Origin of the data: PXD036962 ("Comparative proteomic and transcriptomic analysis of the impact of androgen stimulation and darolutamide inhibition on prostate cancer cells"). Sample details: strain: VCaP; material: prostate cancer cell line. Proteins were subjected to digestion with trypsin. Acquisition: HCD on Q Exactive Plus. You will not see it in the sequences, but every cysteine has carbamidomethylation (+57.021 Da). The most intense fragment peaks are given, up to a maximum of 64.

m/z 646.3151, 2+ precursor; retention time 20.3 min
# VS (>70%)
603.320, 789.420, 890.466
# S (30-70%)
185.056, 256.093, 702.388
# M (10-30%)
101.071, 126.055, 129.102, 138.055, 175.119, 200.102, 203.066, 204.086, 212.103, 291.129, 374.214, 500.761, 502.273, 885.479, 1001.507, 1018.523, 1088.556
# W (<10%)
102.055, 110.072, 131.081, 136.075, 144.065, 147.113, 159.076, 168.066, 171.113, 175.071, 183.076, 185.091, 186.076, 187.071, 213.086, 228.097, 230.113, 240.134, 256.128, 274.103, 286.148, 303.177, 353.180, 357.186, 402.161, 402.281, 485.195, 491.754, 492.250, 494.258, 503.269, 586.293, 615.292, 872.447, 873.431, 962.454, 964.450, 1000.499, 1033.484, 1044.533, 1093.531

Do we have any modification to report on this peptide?
No modifications to list.

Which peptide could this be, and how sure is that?
1. DSAQTSVTQAQR (99%)

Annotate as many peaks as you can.
y5 at 603.320 | y8 at 890.466 | y7 at 789.420 | y6 at 702.388 | b3-H2O at 256.093 | b2-H2O at 185.056 | y1 at 175.119 | int. AQ at 200.102 | y3 at 374.214 | y4 at 502.273 | b2 at 203.066 | y9 at 1018.523 | Imm-Q at 101.071 | y9-H2O²⁺ at 500.761 | int. QT-H2O at 212.103 | y9-NH3 at 1001.507 | b3 at 274.103 | a2 at 175.071 | y2 at 303.177 | int. QT at 230.113 | int. SA at 159.076 | b4 at 402.161 | y3-NH3 at 357.186 | int. SA-CO at 131.081 | b5-H2O at 485.195 | y5-NH3 at 586.293 | y2-NH3 at 286.148

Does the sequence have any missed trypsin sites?
Zero missed sites.